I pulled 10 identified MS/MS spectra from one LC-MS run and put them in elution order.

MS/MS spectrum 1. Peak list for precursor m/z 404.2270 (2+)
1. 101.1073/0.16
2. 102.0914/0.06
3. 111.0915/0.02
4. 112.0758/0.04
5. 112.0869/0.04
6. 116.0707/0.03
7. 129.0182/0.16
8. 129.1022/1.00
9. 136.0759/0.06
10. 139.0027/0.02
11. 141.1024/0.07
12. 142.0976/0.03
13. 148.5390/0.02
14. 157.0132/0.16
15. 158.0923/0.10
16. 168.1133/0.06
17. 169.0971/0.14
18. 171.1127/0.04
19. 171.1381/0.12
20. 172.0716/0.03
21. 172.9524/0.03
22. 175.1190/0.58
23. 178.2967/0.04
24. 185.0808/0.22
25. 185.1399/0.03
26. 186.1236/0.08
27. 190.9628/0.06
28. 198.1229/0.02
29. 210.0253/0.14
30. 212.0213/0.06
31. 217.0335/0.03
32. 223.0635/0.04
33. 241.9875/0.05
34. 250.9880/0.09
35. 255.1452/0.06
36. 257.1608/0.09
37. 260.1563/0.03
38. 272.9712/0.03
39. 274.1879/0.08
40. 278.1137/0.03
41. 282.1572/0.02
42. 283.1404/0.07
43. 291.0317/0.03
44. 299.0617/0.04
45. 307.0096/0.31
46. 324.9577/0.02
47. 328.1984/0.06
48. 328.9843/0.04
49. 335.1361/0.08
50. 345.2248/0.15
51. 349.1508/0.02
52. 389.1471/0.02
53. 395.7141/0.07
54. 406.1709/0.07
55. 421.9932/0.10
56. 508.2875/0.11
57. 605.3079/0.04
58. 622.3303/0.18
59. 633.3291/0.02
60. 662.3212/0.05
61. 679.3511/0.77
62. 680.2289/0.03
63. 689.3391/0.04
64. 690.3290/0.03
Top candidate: KGNYAVR [secure, 99%]
Annotated peaks: 175.1190 is y1 | 274.1879 is y2 | 345.2248 is y3 | 508.2875 is y4 | 622.3303 is y5 | 679.3511 is y6 | 186.1236 is b2 | 633.3291 is b6 | 158.0923 is y1-NH3 | 257.1608 is y2-NH3 | 328.1984 is y3-NH3 | 605.3079 is y5-NH3 | 662.3212 is y6-NH3 | 168.1133 is b2-H2O | 169.0971 is b2-NH3 | 282.1572 is b3-H2O | 283.1404 is b3-NH3 | 101.1073 is a1 | 395.7141 is prec-NH3²⁺ | 171.1127 is internal AV | 172.0716 is internal GN | 278.1137 is internal NY | 335.1361 is internal GNY | 349.1508 is internal NYA | 406.1709 is internal GNYA | 112.0869 is imm(R-NH3) | 136.0759 is imm(Y)

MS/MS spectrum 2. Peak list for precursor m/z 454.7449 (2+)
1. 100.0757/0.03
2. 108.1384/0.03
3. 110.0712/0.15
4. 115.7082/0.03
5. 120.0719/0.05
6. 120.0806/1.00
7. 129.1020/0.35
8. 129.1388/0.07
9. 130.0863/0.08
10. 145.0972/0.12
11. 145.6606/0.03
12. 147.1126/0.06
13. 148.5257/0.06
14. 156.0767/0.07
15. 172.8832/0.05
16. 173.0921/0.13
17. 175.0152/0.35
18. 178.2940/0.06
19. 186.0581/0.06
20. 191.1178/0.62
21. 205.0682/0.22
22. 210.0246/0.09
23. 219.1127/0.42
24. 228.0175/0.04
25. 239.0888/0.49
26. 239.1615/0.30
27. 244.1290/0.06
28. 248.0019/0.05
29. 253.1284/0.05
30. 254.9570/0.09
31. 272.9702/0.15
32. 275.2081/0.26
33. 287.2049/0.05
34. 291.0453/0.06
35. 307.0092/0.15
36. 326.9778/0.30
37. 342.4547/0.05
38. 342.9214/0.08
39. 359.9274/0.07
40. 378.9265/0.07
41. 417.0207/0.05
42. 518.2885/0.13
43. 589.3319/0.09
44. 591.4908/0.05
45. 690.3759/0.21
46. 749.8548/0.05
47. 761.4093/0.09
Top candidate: FATAAGDKK [secure, 99%]
Annotated peaks: 147.1126 is y1 | 275.2081 is y2 | 518.2885 is y5 | 589.3319 is y6 | 690.3759 is y7 | 761.4093 is y8 | 219.1127 is b2 | 129.1020 is y1-H2O | 130.0863 is y1-NH3 | 191.1178 is a2 | 145.0972 is internal AT-CO | 173.0921 is internal AT | 244.1290 is internal DK | 120.0806 is imm(F)

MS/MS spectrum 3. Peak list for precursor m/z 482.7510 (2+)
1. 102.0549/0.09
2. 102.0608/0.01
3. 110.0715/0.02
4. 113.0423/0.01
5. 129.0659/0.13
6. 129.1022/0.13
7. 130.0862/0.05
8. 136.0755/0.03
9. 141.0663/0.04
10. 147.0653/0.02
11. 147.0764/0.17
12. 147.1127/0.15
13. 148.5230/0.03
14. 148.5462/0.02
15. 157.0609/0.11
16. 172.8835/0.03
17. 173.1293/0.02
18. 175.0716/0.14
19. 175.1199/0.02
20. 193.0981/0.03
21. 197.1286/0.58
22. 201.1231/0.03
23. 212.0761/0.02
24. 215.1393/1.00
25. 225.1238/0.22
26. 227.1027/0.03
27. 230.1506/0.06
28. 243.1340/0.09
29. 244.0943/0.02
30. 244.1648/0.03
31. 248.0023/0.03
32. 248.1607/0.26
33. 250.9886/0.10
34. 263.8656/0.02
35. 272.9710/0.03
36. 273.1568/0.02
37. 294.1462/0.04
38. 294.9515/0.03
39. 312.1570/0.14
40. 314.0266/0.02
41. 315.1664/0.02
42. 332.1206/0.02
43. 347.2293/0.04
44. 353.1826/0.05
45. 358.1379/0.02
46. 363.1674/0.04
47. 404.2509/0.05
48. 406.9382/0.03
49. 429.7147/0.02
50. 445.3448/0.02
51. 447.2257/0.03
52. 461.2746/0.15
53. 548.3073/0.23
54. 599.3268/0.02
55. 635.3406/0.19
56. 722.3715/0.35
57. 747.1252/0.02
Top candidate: ELSSSGGVTK [secure, 99%]
Annotated peaks: 147.1127 is y1 | 248.1607 is y2 | 347.2293 is y3 | 404.2509 is y4 | 461.2746 is y5 | 548.3073 is y6 | 635.3406 is y7 | 722.3715 is y8 | 243.1340 is b2 | 129.1022 is y1-H2O | 130.0862 is y1-NH3 | 230.1506 is y2-H2O | 225.1238 is b2-H2O | 312.1570 is b3-H2O | 102.0549 is a1 | 215.1393 is a2 | 147.0764 is internal SS-CO | 157.0609 is internal SS-H2O | 173.1293 is internal LS-CO | 175.0716 is internal SS | 201.1231 is internal LS | 315.1664 is internal GGVT

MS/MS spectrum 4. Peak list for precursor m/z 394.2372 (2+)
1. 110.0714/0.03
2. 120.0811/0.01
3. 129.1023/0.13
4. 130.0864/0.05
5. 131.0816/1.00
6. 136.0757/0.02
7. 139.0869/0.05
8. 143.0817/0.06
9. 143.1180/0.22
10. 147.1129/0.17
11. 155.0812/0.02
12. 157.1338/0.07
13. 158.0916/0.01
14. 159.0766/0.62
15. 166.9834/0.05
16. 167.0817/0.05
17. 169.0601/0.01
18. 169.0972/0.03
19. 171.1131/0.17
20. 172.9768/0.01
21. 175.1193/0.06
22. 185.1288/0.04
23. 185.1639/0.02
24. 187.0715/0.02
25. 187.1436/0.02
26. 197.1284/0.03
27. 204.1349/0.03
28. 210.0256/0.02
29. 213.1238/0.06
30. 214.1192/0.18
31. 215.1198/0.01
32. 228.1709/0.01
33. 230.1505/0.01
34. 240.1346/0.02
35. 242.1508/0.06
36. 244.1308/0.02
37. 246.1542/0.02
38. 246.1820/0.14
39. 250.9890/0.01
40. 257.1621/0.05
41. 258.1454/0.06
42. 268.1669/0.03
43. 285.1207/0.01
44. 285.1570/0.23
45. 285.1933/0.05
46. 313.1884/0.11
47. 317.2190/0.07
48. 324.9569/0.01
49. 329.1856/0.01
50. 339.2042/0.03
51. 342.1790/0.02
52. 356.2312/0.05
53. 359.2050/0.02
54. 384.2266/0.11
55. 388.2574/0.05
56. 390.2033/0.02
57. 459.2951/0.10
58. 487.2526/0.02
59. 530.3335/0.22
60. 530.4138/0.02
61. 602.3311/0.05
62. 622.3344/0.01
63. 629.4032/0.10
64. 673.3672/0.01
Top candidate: SAVAAAAVK [secure, 99%]
Annotated peaks: 147.1129 is y1 | 246.1820 is y2 | 317.2190 is y3 | 388.2574 is y4 | 459.2951 is y5 | 230.1505 is y5²⁺ | 530.3335 is y6 | 629.4032 is y7 | 159.0766 is b2 | 258.1454 is b3 | 329.1856 is b4 | 129.1023 is y1-H2O | 130.0864 is y1-NH3 | 228.1709 is y2-H2O | 240.1346 is b3-H2O | 131.0816 is a2 | 143.0817 is internal AA | 143.1180 is internal AV-CO | 171.1131 is internal AV | 214.1192 is internal AAA | 242.1508 is internal AVA | 285.1570 is internal AAAA | 313.1884 is internal AVAA

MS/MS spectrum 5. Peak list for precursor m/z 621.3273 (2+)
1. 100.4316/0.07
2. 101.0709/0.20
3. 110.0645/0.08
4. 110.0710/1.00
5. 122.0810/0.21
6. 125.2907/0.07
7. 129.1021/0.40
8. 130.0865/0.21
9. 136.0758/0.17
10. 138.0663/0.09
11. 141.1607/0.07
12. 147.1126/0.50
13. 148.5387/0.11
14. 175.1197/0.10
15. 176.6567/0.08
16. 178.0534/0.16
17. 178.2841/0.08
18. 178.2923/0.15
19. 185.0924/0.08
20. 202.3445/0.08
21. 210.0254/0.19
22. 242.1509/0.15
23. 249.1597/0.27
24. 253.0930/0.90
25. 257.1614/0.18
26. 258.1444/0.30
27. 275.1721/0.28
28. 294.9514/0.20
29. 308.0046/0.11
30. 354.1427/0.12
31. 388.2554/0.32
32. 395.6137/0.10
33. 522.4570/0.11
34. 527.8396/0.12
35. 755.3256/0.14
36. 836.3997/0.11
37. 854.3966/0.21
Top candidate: HDTQTTAVLQK [secure, 99%]
Annotated peaks: 147.1126 is y1 | 275.1721 is y2 | 388.2554 is y3 | 253.0930 is b2 | 354.1427 is b3 | 755.3256 is b7 | 854.3966 is b8 | 129.1021 is y1-H2O | 130.0865 is y1-NH3 | 257.1614 is y2-H2O | 258.1444 is y2-NH3 | 836.3997 is b8-H2O | 242.1509 is internal LQ | 101.0709 is imm(Q) | 110.0710 is imm(H)

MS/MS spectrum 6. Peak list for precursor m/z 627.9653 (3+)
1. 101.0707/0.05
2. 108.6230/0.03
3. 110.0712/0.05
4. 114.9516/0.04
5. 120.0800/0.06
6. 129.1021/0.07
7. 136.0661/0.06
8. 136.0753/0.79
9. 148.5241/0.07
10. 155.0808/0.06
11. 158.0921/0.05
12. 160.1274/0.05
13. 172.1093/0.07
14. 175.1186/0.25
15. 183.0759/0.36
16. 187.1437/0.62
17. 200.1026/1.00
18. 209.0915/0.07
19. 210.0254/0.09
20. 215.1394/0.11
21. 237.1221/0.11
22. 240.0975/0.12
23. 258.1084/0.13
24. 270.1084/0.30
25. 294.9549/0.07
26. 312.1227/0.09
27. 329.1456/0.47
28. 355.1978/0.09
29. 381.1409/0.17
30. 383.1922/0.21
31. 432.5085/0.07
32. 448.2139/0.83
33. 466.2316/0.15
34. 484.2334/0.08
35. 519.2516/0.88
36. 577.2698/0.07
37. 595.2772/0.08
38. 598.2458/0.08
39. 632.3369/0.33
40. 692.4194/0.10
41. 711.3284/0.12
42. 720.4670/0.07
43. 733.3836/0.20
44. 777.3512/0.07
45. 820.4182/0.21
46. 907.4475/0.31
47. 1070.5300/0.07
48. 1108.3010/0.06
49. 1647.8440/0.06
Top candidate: AQEPGDITYSSTLAGSER [secure, 99%]
Annotated peaks: 175.1186 is y1 | 448.2139 is y4 | 519.2516 is y5 | 632.3369 is y6 | 733.3836 is y7 | 820.4182 is y8 | 907.4475 is y9 | 200.1026 is b2 | 329.1456 is b3 | 598.2458 is b6 | 711.3284 is b7 | 158.0921 is y1-NH3 | 183.0759 is b2-NH3 | 312.1227 is b3-NH3 | 172.1093 is a2 | 155.0808 is internal PG | 187.1437 is internal IT-CO | 215.1394 is internal IT | 240.0975 is internal QE-H2O | 258.1084 is internal QE | 270.1084 is internal PGD | 383.1922 is internal PGDI | 101.0707 is imm(Q) | 136.0753 is imm(Y)

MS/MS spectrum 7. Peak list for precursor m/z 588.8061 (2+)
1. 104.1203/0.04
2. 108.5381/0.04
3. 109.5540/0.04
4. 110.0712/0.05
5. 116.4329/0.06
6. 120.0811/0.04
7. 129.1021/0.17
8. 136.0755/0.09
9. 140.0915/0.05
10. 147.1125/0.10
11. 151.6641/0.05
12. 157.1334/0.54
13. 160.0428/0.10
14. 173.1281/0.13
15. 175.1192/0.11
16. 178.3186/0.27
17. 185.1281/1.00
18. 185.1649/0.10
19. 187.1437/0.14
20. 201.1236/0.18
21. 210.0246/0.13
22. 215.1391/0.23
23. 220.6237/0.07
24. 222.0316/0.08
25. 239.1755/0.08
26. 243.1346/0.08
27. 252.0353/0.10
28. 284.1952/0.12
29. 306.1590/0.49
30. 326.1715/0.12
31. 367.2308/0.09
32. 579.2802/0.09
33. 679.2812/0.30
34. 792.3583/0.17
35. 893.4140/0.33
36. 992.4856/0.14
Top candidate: ALVTLSNGDMR [secure, 99%]
Annotated peaks: 175.1192 is y1 | 306.1590 is y2 | 679.2812 is y6 | 792.3583 is y7 | 893.4140 is y8 | 992.4856 is y9 | 185.1281 is b2 | 284.1952 is b3 | 367.2308 is b4-H2O | 157.1334 is a2 | 173.1281 is internal VT-CO | 187.1437 is internal TL-CO | 201.1236 is internal VT | 215.1391 is internal TL

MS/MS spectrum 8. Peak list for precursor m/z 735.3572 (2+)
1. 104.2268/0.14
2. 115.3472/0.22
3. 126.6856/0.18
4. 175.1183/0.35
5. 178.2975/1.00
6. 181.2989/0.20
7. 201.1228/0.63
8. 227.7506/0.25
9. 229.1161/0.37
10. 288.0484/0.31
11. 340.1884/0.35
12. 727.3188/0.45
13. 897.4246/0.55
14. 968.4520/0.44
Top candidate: DLTTAAAVTQC[Carbamidomethyl]YR [probable, 90%]
Annotated peaks: 175.1183 is y1 | 727.3188 is y5 | 897.4246 is y7 | 968.4520 is y8 | 229.1161 is b2 | 201.1228 is a2

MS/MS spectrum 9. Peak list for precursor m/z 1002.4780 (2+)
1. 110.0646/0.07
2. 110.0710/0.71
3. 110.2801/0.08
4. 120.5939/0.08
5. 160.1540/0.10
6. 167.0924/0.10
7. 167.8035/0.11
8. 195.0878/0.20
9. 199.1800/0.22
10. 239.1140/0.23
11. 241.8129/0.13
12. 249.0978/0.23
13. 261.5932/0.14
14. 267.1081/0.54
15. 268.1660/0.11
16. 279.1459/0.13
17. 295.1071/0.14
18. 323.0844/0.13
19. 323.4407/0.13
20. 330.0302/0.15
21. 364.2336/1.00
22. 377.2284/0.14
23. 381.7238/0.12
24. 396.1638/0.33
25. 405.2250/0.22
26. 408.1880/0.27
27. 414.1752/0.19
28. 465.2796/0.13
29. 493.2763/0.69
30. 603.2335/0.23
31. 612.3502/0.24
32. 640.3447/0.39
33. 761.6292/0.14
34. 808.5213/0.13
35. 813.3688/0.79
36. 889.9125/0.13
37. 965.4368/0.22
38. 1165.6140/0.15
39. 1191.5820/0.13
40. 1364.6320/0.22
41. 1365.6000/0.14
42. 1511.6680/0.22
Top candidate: IIHEFPQYYPIGHSSSE [probable, 90%]
Annotated peaks: 603.2335 is y6 | 813.3688 is y8 | 1511.6680 is y13 | 364.2336 is b3 | 493.2763 is b4 | 640.3447 is b5 | 1191.5820 is b9 | 199.1800 is a2 | 465.2796 is a4 | 612.3502 is a5 | 167.0924 is internal GH-CO | 195.0878 is internal GH | 239.1140 is internal HE-CO | 249.0978 is internal HE-H2O | 267.1081 is internal HE | 268.1660 is internal PIG | 396.1638 is internal HEF-H2O | 405.2250 is internal PIGH | 414.1752 is internal HEF | 110.0710 is imm(H)

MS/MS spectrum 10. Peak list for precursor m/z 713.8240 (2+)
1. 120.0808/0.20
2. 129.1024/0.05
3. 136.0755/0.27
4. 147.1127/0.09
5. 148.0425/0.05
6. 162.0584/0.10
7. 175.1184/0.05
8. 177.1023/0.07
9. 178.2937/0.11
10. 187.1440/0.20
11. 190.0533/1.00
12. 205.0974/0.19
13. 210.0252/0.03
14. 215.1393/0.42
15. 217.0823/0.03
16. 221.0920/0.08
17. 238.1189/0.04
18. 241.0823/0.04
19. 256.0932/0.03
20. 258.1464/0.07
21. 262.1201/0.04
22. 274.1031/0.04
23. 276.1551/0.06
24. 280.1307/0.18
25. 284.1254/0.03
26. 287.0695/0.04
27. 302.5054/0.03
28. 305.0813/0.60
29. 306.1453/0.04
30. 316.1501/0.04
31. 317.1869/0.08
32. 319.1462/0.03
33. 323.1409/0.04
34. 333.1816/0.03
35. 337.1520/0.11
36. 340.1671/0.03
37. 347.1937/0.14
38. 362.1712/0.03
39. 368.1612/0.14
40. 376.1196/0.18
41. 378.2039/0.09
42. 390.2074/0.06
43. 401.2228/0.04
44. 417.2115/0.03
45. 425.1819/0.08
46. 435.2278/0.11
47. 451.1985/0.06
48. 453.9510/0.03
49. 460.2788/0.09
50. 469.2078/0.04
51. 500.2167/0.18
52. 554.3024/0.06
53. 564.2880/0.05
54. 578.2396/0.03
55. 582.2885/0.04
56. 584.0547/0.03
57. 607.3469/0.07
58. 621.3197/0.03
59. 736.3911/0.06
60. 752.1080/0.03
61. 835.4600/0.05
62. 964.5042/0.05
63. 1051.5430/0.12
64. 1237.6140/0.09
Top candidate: [Acetyl]-M[Oxidation]DASEVEFLAEK [secure, 99%]
Annotated peaks: 147.1127 is y1 | 276.1551 is y2 | 347.1937 is y3 | 460.2788 is y4 | 607.3469 is y5 | 736.3911 is y6 | 835.4600 is y7 | 964.5042 is y8 | 1051.5430 is y9 | 190.0533 is b1 | 305.0813 is b2 | 376.1196 is b3 | 129.1024 is y1-H2O | 258.1464 is y2-H2O | 241.0823 is b2-CH4SO | 287.0695 is b2-H2O | 162.0584 is a1 | 217.0823 is internal SE | 256.0932 is internal DAS-H2O | 274.1031 is internal DAS | 316.1501 is internal SEV | 390.2074 is internal EFL | 120.0808 is imm(F)

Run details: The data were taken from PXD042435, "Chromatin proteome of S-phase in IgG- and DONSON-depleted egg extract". In terms of species, the sample is from Xenopus laevis. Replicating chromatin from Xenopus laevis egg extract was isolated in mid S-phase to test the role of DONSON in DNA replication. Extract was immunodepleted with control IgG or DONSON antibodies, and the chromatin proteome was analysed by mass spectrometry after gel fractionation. Recorded for this sample: material: egg extract replicating chromatin; fraction: band 10. The peptides come from proteins digested with trypsin. Note that the instrument was Orbitrap Fusion Lumos.